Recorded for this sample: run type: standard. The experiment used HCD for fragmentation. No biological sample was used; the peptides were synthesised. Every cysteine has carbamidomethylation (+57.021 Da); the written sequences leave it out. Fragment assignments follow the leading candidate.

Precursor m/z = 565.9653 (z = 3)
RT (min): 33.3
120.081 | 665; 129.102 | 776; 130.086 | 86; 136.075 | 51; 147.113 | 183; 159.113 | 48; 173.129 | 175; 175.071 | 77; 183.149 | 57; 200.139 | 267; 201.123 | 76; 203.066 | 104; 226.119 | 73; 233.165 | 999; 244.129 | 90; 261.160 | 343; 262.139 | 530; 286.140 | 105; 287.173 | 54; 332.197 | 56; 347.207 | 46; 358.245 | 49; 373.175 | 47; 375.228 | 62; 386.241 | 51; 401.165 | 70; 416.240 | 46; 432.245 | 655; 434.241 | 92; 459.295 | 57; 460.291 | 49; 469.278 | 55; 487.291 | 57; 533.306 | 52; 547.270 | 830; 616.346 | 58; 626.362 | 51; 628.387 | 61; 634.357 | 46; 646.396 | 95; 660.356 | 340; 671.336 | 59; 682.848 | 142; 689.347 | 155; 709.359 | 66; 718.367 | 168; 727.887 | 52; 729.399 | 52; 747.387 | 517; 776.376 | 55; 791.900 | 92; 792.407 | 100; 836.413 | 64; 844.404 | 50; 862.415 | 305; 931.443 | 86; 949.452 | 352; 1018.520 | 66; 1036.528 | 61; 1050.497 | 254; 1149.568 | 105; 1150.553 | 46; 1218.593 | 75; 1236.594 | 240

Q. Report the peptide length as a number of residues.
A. Residues: 16.

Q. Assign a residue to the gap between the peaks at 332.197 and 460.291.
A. The difference is 128.094, which corresponds to lysine (K), residue mass 128.095.

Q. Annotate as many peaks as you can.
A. a2 (233.165) | y5 (547.270) | y1-H2O (129.102) | immonium F (120.081) | y4 (432.245) | y2 (262.139) | y7 (747.387) | y9 (949.452) | b2 (261.160) | y6 (660.356) | y8 (862.415) | int. AK (200.139) | y10 (1050.497) | y12 (1236.594) | y1 (147.113) | int. VT-CO (173.129) | y14^2 (718.367) | y13^2 (682.848) | int. LDG (286.140) | y11 (1149.568) | int. SD (203.066) | y15^2 isotope (792.407) | b6 (646.396) | int. FAKS (434.241) | y15^2 (791.900) | y2-H2O (244.129) | y9-H2O (931.443) | y1-NH3 (130.086) | int. SD-CO (175.071) | int. VT (201.123) | y12-H2O (1218.593) | int. DGID (401.165) | b10-H2O (1018.520) | b14-NH3^2 (709.359) | y3 (375.228) | b6-H2O (628.387) | b10 (1036.528) | b3 (332.197) | int. AKS (287.173) | int. AKSV (386.241) | y8-H2O (844.404) | b4 (460.291) | int. FAK (347.207)

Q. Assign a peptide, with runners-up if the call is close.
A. {"LFAKSVTSDSLDGIDK": 0.99}

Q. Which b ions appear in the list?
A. b2, b3, b4, b6 and b10.

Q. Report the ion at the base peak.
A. It is a2 at m/z 233.165: the first 2 residues (LF), charge 1+, minus CO.